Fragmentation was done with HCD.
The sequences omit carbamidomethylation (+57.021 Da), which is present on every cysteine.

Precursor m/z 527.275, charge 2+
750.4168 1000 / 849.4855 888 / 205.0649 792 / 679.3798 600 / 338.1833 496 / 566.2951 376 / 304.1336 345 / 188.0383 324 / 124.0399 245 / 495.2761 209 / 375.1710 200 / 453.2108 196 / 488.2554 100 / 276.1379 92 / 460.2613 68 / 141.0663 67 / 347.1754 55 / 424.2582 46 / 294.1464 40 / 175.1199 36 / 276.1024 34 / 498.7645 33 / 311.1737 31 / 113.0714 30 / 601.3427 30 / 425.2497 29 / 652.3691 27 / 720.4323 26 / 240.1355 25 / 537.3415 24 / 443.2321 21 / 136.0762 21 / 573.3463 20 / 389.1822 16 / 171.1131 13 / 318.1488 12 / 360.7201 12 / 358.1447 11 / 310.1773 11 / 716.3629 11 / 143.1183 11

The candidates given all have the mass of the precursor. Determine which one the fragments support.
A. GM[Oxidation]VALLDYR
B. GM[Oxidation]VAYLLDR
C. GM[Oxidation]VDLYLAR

Choose A, GM[Oxidation]VALLDYR. Counting the matched b and y ions gives 15 for A, 9 for B and 7 for C.

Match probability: 99%
Assigned peaks: {"Y immonium": 136.0762, "b2-CH4SO": 141.0663, "VA-CO internal": 143.1183, "VA internal": 171.1131, "y1": 175.1199, "b2": 205.0649, "b3-CH4SO": 240.1355, "a3": 276.1379, "b3": 304.1336, "b4-CH4SO": 311.1737, "M[Oxidation]VA internal": 318.1488, "y2": 338.1833, "a4": 347.1754, "b4": 375.1710, "b5-CH4SO": 424.2582, "y7²⁺": 425.2497, "y3": 453.2108, "a5": 460.2613, "b5": 488.2554, "p-CH4SO²⁺": 495.2761, "y8²⁺": 498.7645, "b6-CH4SO": 537.3415, "y4": 566.2951, "a6": 573.3463, "b6": 601.3427, "b7-CH4SO": 652.3691, "y5": 679.3798, "b7": 716.3629, "y6": 750.4168, "y7": 849.4855}